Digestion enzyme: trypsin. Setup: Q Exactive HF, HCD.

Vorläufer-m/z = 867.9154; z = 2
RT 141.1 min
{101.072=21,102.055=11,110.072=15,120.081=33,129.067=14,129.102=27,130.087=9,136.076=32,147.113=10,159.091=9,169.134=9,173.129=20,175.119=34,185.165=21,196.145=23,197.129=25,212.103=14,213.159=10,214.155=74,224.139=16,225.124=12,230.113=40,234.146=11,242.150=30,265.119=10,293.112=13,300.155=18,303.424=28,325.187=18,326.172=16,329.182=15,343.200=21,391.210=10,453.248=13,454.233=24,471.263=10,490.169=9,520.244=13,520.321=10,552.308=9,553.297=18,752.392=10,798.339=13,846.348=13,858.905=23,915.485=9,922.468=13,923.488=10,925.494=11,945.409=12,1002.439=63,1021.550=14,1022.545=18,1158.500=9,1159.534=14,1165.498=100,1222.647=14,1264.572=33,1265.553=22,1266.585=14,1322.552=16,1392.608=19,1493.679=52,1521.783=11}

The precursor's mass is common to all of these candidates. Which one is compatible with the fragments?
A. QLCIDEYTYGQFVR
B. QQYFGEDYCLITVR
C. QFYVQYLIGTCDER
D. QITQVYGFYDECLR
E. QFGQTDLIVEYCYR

The answer is QITQVYGFYDECLR, option D. The matched b and y ions number 3 for A, 1 for B, 1 for C, 13 for D and 1 for E.

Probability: 99%
Fragment matches: {"175.119": "y1", "391.210": "y3", "520.244": "y4", "798.339": "y6", "945.409": "y7", "1002.439": "y8", "1165.498": "y9", "1264.572": "y10", "1392.608": "y11", "1493.679": "y12", "242.150": "b2", "343.200": "b3", "471.263": "b4", "224.139": "b2-H2O", "225.124": "b2-NH3", "325.187": "b3-H2O", "326.172": "b3-NH3", "453.248": "b4-H2O", "454.233": "b4-NH3", "552.308": "b5-H2O", "553.297": "b5-NH3", "101.072": "a1", "214.155": "a2", "858.905": "precursor-H2O++", "212.103": "internal-TQ-H2O", "230.113": "internal-TQ", "329.182": "internal-TQV", "102.055": "Imm-E", "120.081": "Imm-F", "136.076": "Imm-Y"}